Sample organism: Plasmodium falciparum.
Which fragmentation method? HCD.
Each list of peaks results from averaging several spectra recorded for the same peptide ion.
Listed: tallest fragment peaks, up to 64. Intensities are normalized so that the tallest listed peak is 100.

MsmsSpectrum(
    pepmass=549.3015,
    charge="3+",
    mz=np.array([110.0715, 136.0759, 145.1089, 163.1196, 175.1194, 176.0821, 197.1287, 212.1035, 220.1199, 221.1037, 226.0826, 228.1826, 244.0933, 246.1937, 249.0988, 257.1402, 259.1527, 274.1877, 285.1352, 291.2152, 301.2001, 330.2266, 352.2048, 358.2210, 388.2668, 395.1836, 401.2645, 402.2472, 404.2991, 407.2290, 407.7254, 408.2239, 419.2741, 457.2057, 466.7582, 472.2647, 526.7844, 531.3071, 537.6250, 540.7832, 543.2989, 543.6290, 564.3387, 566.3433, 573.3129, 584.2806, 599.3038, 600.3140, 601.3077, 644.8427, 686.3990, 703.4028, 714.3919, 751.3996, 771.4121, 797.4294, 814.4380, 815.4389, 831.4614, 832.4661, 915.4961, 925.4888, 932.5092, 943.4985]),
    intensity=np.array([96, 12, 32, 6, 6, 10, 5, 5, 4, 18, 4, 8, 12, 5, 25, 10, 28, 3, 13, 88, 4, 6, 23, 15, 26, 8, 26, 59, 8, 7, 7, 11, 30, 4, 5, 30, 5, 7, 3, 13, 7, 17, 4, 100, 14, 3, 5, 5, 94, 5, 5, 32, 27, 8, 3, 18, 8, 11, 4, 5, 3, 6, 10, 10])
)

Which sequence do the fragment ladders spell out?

Precursor m/z 549.3015 at 3+ works out to 1644.883 Da neutral mass.

Start at 19.018 (water plus a proton) and follow the y series from the C-terminus:
y1 291.2152: +272.1974 = K(+144.10)
y2 419.2741: +128.0589 = Q
y3 566.3433: +147.0692 = F
y4 703.4028: +137.0595 = H
y5 831.4614: +128.0586 = Q
y6 932.5092: +101.0478 = T
Delta (MH+ - last y): 713.38 = a gap that this step does not resolve

b ladder as read from the N-terminus, with a proton (1.007) as the base:
b1 259.1527: +258.1454 = N with the terminal +144.10
b2 358.2210: +99.0683 = V
b3 472.2647: +114.0437 = N
b4 601.3077: +129.0430 = E
b5 714.3919: +113.0842 = L/I
b6 815.4389: +101.0470 = T
b7 943.4985: +128.0596 = Q

Match = [iTRAQ4plex]-NVNEITQHFQK[iTRAQ4plex], mass (calc.) = 1644.883 Da. Note that the steps do not separate L from I.

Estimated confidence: confident
Identified fragments: [(566.3433, "y3"), (110.0715, "H immonium"), (601.3077, "b4"), (291.2152, "y1"), (402.2472, "y2-NH3"), (145.1089, "intact tag"), (703.4028, "y4"), (472.2647, "b3"), (419.2741, "y2"), (259.1527, "b1"), (714.3919, "b5"), (401.2645, "y2-H2O"), (352.2048, "y4^2"), (797.4294, "b6-H2O"), (543.6290, "p-NH3^3"), (358.2210, "b2"), (573.3129, "a4"), (285.1352, "int. HF"), (540.7832, "b8^2"), (244.0933, "int. NE"), (815.4389, "b6"), (257.1402, "int. HF-CO"), (932.5092, "y6"), (943.4985, "b7"), (814.4380, "y5-NH3"), (407.7254, "y5-NH3^2"), (543.2989, "p-H2O^3"), (330.2266, "a2"), (925.4888, "b7-H2O"), (466.7582, "y6^2"), (644.8427, "y9^2"), (686.3990, "a5"), (831.4614, "y5"), (226.0826, "int. NE-H2O"), (584.2806, "b4-NH3"), (274.1877, "y1-NH3"), (915.4961, "a7")]